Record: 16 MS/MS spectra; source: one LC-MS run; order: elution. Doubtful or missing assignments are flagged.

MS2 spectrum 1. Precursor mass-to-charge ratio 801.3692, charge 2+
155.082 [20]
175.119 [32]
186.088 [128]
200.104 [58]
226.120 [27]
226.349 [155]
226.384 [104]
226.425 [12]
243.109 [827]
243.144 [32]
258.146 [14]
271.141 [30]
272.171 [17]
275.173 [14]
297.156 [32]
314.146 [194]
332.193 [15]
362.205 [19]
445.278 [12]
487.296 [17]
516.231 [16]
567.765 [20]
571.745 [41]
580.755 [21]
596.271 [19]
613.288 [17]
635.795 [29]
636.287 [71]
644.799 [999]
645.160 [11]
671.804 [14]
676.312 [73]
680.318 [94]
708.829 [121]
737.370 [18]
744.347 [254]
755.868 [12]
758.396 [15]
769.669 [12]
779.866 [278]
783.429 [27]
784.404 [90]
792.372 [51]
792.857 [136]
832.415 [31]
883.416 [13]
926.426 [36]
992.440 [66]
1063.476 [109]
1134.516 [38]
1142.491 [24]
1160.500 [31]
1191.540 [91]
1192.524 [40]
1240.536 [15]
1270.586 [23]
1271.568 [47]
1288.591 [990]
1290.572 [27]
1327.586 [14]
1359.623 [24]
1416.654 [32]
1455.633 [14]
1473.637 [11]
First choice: [+43.0058]-AAGAPGAAC[+57.0215]RPGC[+57.0215]SQK, 0.85
Source protein: Protein phosphatase 1 regulatory subunit 3D (PPP1R3D, O95685)
Fragment matches:
644.799 → y12++
1288.591 → y12
243.109 → b3
744.347 → y15++
314.146 → b4
792.857 → precursor-NH3++
186.088 → b2
708.829 → y14++
1063.476 → y9
680.318 → y13++
1191.540 → y11
676.312 → y6
636.287 → y12-NH3++
992.440 → y8
200.104 → int. AGA
792.372 → precursor-H2O++
1271.568 → y12-NH3
1134.516 → y10
926.426 → b10
1416.654 → y14
297.156 → int. AGAP
832.415 → y7
635.795 → y12-H2O++
226.120 → int. GAP
1359.623 → y13
1270.586 → y12-H2O
567.765 → y10++
155.082 → int. PG
596.271 → y11++
362.205 → y3
613.288 → int. PGAAC[+57.0215]R
1240.536 → b13
1455.633 → b15
275.173 → y2
258.146 → y2-NH3
671.804 → y13-NH3++

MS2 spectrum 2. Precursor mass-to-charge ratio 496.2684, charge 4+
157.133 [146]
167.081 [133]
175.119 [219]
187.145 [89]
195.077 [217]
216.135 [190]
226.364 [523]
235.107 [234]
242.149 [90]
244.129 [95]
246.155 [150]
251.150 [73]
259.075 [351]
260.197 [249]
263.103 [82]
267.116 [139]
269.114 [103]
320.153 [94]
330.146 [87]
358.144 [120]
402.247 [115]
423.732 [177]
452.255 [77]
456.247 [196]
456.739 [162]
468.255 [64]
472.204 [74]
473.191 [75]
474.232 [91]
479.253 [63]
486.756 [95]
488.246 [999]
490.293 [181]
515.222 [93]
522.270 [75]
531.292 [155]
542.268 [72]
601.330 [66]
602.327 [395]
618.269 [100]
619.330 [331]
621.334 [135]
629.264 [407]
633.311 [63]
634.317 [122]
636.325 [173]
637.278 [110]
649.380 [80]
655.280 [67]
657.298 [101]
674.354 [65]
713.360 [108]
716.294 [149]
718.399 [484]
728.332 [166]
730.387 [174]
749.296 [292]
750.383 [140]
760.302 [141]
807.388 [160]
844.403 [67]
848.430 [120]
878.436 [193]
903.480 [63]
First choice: QHSHPPPLALGSGLHAPHK at M+1, 0.55
Fragment matches:
423.732 → y8++
649.380 → y13++
452.255 → y4
473.191 → b4-NH3
472.204 → b4-H2O
903.480 → y9

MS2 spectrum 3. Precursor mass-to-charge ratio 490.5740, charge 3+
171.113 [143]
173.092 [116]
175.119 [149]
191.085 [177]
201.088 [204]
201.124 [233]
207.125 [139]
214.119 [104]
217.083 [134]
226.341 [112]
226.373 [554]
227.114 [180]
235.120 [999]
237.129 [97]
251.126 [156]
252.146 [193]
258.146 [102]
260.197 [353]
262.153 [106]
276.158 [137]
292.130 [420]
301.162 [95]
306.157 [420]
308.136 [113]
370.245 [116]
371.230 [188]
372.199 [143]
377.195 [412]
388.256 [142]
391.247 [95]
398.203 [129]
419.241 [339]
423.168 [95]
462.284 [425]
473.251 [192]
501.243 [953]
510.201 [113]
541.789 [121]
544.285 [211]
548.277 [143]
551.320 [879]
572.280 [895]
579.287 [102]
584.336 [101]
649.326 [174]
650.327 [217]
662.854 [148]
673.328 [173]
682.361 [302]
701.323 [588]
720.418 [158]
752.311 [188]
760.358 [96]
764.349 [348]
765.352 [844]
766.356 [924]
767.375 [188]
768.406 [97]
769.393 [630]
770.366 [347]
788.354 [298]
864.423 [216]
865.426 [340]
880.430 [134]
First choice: [+57.0215]-SRAEAESMYQIK, 0.70
Fragment matches:
501.243 → b4
572.280 → b5
551.320 → y4
769.393 → y6
701.323 → b6
260.197 → y2
682.361 → y5
788.354 → b7
544.285 → a5
473.251 → a4
371.230 → y3-NH3
673.328 → a6
251.126 → b4++
372.199 → b3
388.256 → y3
880.430 → y7-H2O
370.245 → y3-H2O
510.201 → int. SMYQ
760.358 → a7
423.168 → int. MYQ
301.162 → b2

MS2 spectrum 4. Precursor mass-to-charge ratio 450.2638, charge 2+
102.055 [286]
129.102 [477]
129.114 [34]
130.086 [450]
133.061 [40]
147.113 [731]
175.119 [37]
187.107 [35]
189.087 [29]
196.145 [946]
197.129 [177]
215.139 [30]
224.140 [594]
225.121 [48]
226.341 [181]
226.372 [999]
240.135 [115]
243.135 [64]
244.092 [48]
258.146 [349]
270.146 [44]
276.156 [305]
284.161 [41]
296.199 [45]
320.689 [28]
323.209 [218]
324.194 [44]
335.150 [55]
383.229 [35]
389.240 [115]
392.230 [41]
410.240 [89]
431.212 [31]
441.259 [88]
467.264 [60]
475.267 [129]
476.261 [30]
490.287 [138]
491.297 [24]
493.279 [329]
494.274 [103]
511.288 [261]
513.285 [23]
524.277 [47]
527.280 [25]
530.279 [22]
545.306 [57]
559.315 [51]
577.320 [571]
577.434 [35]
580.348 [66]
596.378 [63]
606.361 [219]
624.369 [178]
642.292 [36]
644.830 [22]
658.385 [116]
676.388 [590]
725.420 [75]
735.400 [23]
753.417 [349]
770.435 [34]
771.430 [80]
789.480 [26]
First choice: no peptide assigned

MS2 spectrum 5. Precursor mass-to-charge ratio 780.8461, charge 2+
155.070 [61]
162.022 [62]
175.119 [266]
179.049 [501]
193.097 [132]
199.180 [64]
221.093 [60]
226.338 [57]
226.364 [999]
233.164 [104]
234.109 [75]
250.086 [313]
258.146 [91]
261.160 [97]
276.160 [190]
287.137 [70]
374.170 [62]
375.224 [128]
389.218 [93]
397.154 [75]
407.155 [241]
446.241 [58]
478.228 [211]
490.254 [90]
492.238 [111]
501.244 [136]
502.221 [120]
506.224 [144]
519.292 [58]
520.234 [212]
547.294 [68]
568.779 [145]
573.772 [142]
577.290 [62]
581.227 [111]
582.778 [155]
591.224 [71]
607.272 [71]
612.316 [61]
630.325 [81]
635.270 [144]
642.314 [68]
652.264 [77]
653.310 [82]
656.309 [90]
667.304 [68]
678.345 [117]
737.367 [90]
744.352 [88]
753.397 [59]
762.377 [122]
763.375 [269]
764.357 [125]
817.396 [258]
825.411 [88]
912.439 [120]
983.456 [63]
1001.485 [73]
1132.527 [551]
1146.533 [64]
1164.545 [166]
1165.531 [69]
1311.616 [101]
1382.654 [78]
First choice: LIHNSHDPSYFAC[+57.0215], 0.75
Fragment matches:
179.049 → y1
250.086 → y2
817.396 → b7
1164.545 → b10
582.778 → b10++
573.772 → b10-H2O++
501.244 → b9++
492.238 → b9-H2O++
1311.616 → b11
656.309 → b11++
1382.654 → b12
397.154 → y3
1001.485 → b9
547.294 → b5-H2O
1146.533 → b10-H2O
199.180 → a2

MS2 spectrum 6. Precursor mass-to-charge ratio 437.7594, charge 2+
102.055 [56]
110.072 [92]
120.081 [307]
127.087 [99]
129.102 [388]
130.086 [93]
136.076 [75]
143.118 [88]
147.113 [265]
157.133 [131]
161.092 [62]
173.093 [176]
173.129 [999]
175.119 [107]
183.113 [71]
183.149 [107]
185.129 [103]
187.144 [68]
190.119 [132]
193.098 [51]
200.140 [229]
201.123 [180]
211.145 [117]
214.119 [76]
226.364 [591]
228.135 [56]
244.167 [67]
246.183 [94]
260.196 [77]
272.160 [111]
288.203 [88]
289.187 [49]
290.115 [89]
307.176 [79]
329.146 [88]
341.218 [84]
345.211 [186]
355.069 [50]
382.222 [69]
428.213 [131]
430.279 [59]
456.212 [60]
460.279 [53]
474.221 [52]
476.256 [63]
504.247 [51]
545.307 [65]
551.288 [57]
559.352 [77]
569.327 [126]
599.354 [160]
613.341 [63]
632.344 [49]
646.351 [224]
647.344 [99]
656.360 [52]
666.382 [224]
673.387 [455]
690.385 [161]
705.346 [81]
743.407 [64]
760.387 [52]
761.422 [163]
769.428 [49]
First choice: IATLMPTK, 0.85
Source protein: Tuberin (TSC2, P49815)
Fragment matches:
129.102 → y1-H2O
147.113 → y1
345.211 → y3
761.422 → y7
690.385 → y6
157.133 → a2
185.129 → b2
130.086 → y1-NH3
743.407 → y7-H2O
476.256 → y4

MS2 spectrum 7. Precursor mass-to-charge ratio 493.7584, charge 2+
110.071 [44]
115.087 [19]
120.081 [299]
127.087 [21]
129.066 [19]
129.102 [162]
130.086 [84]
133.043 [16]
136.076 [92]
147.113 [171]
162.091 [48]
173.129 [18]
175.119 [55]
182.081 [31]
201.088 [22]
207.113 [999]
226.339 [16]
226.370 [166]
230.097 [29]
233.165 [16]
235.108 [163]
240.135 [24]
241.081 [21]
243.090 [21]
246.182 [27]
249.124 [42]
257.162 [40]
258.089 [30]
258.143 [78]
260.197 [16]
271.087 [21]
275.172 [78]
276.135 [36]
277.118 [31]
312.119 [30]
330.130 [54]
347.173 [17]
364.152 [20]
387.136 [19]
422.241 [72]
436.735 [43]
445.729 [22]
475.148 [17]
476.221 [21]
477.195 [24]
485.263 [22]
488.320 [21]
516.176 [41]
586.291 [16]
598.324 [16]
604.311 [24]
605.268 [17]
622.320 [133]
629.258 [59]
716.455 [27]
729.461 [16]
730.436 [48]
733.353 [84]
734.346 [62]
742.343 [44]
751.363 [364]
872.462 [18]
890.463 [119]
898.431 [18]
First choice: no peptide assigned

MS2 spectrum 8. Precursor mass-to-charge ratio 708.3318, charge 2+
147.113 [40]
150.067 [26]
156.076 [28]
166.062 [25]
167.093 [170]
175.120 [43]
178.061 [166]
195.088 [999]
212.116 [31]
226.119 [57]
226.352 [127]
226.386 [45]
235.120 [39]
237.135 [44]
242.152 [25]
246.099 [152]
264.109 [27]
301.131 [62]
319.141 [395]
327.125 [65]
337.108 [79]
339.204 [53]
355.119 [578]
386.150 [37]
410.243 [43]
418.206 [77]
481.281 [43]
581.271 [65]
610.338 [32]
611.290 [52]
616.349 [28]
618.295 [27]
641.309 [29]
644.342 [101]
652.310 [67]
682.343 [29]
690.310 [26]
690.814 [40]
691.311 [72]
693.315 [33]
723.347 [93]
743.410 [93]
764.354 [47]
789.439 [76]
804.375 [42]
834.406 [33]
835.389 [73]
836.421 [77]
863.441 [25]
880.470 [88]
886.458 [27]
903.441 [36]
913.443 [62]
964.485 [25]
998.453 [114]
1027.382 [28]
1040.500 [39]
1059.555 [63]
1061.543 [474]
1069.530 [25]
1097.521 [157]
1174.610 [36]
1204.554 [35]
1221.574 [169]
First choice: GHC[+57.0215]PQLAAYVHY, 0.99
Source protein: Dedicator of cytokinesis protein 6 (DOCK6, Q96HP0)
Fragment matches:
195.088 → b2
355.119 → b3
1061.543 → y9
319.141 → y2
167.093 → a2
1221.574 → y10
1097.521 → b10
998.453 → b9
644.342 → int. PQLAAY
723.347 → y6
337.108 → b3-H2O
418.206 → y3
835.389 → b8
652.310 → y5
581.271 → y4
327.125 → a3
301.131 → y2-H2O
226.119 → int. PQ
339.204 → int. PQL
611.290 → y10++
764.354 → b7
237.135 → int. VH
410.243 → int. PQLA
481.281 → int. PQLAA
386.150 → int. C[+57.0215]PQ
1204.554 → y10-NH3
693.315 → b6
1069.530 → a10
964.485 → y8
242.152 → int. QL

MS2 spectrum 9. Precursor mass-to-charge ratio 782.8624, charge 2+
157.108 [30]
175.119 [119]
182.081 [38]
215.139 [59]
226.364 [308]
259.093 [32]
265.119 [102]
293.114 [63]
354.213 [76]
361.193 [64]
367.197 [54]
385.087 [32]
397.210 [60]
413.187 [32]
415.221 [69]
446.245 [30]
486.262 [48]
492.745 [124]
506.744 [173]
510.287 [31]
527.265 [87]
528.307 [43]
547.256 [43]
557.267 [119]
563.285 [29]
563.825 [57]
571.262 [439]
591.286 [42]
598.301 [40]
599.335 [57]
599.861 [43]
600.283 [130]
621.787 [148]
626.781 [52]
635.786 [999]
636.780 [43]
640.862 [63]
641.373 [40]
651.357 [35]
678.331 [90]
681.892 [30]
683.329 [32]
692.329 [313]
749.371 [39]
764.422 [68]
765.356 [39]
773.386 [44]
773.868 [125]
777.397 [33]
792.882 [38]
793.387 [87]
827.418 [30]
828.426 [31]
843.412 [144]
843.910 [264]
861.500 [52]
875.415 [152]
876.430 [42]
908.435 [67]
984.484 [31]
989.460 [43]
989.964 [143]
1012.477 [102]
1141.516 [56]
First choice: RPLGFGSC[+57.0215]HEELY, 0.50
Fragment matches:
635.786 → b11++
571.262 → b10++
692.329 → b12++
506.744 → b9++
875.415 → b8
773.868 → precursor-H2O++
1012.477 → b9
1141.516 → b10
626.781 → b11-H2O++
182.081 → y1
683.329 → b12-H2O++
259.093 → int. EE
984.484 → a9

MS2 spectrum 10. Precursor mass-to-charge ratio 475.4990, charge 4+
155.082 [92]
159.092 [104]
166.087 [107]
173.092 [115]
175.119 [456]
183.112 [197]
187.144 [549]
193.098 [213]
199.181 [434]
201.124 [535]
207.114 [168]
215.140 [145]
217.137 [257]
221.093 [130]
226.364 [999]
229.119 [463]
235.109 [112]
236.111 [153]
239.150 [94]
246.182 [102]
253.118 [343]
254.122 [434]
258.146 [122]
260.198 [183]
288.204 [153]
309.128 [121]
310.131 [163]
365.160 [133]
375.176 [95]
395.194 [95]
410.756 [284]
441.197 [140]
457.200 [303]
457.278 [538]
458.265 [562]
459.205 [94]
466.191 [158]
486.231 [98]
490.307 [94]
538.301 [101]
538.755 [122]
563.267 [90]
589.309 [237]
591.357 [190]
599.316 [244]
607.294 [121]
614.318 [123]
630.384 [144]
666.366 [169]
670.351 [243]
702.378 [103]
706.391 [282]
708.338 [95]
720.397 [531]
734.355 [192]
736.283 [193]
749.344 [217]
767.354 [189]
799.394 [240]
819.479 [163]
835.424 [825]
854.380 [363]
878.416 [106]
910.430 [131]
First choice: LIDKIQEMQEASDHLK at M+1, 0.80
Fragment matches:
199.181 → a2
599.316 → y5
670.351 → y6
799.394 → y7
260.198 → y2
910.430 → y8-NH3

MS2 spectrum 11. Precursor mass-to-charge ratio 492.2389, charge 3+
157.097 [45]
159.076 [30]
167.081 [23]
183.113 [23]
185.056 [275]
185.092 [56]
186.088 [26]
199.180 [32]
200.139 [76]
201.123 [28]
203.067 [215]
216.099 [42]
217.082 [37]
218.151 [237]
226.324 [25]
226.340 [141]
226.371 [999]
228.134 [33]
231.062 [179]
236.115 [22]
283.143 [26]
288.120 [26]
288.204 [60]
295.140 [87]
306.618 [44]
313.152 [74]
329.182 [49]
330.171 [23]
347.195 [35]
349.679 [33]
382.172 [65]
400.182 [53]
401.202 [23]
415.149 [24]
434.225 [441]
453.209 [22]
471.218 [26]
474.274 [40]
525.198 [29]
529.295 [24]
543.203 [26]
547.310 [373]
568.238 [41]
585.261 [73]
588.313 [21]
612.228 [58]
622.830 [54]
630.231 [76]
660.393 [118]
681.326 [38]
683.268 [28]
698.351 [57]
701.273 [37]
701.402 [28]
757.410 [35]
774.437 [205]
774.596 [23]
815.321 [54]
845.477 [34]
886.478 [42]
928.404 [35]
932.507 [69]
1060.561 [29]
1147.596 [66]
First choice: not identified

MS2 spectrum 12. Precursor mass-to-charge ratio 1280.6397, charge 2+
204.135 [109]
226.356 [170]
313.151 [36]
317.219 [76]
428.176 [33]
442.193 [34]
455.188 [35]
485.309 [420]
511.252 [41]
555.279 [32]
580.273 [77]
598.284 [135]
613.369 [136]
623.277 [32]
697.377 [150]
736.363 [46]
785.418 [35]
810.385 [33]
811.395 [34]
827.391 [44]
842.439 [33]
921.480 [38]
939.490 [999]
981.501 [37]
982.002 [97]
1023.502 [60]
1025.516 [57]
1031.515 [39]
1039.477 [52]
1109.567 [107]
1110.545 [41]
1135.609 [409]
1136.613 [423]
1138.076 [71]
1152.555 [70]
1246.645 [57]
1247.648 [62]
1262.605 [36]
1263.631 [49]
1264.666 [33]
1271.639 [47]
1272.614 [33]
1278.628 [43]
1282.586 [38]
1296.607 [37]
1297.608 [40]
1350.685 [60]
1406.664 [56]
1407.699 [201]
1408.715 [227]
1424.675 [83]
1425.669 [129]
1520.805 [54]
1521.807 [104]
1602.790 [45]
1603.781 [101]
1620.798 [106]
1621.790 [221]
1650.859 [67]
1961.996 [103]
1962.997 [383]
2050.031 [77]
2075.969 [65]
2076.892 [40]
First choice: no peptide assigned

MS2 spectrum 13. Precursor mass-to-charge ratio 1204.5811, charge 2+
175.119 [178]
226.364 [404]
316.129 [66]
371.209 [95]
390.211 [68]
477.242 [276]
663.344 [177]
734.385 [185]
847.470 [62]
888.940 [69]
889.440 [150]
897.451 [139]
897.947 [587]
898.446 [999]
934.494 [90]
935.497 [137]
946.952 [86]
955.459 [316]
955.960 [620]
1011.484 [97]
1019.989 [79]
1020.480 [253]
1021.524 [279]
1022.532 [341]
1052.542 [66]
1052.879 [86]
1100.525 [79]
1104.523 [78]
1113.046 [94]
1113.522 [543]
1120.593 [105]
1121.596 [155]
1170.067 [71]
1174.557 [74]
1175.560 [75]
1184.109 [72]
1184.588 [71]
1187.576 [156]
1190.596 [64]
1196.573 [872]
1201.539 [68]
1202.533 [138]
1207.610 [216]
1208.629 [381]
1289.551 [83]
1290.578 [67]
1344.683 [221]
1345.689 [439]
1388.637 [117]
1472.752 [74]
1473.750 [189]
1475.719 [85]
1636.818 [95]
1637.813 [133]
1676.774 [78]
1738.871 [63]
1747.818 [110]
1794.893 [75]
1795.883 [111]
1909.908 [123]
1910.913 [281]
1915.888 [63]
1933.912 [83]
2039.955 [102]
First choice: ALWEN[+0.9840]GTYQHSVSSLASVSSQR, 0.80 or ALWENGTYQ[+0.9840]HSVSSLASVSSQR, 0.10
Source protein: Protein FAM83B (FAM83B, Q5T0W9)
Fragment matches, assuming the first:
1022.532 → y10 M+1
1021.524 → y10
477.242 → y4
1344.683 → y13
1207.610 → y12
734.385 → y7
175.119 → y1
663.344 → y6
897.451 → y17++
1120.593 → y11
371.209 → b3
934.494 → y9
1472.752 → y14
888.940 → y17-NH3++
1201.539 → b10
390.211 → y3
1190.596 → y12-NH3
847.470 → y8

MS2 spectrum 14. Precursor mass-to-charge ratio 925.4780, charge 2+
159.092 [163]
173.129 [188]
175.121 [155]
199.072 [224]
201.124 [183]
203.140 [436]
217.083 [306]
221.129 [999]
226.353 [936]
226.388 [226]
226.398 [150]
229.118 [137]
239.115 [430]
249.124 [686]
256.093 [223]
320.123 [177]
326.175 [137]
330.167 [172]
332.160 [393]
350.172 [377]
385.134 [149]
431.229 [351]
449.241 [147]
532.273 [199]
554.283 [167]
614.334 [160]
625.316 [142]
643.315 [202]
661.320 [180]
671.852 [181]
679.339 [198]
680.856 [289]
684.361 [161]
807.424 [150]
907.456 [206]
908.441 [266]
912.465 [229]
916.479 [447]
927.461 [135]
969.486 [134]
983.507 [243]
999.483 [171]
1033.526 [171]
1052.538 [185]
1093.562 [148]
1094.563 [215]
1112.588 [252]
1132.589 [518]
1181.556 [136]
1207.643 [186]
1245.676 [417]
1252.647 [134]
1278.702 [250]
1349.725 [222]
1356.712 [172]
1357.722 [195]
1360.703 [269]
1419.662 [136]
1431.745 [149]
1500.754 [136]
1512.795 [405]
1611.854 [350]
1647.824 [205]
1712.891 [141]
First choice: HTVYAALQDFSQ[+0.9840]VTLR, 0.65 or HTVYAALQ[+0.9840]DFSQVTLR, 0.25
Source protein: Cytoplasmic FMR1-interacting protein 1 (CYFIP1, Q7L576)
Fragment matches, assuming the first:
916.479 → precursor-H2O++
239.115 → b2
1512.795 → y13
1611.854 → y14
1278.702 → y11
1349.725 → y12
1094.563 → y9
643.315 → b6
1207.643 → y10
999.483 → b9
554.283 → b5-H2O
175.121 → y1
625.316 → b6-H2O
1712.891 → y15

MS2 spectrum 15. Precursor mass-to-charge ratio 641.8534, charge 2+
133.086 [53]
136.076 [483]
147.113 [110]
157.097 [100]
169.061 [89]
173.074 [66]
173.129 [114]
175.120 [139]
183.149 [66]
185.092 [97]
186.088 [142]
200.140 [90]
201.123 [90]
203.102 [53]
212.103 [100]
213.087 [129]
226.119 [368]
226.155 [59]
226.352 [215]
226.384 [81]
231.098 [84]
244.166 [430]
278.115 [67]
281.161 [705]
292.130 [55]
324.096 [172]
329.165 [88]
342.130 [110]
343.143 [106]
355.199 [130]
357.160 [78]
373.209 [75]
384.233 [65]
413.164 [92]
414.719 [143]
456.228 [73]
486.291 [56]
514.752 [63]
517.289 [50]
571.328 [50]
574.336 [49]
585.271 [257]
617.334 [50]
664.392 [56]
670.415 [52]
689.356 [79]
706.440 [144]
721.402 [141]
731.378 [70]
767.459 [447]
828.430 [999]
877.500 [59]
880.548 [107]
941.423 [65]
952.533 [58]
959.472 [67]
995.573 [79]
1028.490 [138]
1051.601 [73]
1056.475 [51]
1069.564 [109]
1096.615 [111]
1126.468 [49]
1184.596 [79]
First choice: GQTDLPPWVLR at M+1, 0.90
Source protein: Protein WWC3 (WWC3, Q9ULE0)
Fragment matches:
767.459 → y6
186.088 → b2
175.120 → y1
1096.615 → y9
880.548 → y7
169.061 → b2-NH3
995.573 → y8
384.233 → y6++
670.415 → y5

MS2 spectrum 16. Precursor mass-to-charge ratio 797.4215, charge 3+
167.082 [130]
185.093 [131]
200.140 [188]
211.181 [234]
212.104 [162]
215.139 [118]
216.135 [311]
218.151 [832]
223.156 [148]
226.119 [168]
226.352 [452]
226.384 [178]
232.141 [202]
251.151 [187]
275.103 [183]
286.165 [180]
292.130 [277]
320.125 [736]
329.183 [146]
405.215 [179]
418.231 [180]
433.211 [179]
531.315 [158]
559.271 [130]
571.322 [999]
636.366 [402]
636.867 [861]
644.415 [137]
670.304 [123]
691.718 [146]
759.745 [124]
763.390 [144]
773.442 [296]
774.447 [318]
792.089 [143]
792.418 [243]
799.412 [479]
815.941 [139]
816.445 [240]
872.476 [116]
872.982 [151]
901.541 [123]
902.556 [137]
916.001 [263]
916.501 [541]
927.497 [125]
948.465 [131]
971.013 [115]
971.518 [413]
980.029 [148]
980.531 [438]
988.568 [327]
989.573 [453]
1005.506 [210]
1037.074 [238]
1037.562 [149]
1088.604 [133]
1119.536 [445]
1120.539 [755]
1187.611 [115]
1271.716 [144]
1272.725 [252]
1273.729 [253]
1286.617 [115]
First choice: N[+0.9840]GFIQSLKDDPSVSKEILAEAK, 0.90
Source protein: Immunoglobulin G-binding protein A (spa, P38507)
Fragment matches:
218.151 → y2
320.125 → b3
1119.536 → b10
636.366 → y12++
988.568 → y9
773.442 → y7
292.130 → a3
200.140 → y2-H2O
418.231 → y4
405.215 → a4
433.211 → b4
531.315 → y5
329.183 → y3-H2O
1271.716 → y12
901.541 → y8
971.013 → y18-NH3++

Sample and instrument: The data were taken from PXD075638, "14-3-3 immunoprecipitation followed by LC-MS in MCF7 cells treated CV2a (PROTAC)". organism=Homo sapiens. Proteolytic enzyme: trypsin. Which instrument and fragmentation? Orbitrap Exploris 480 and HCD.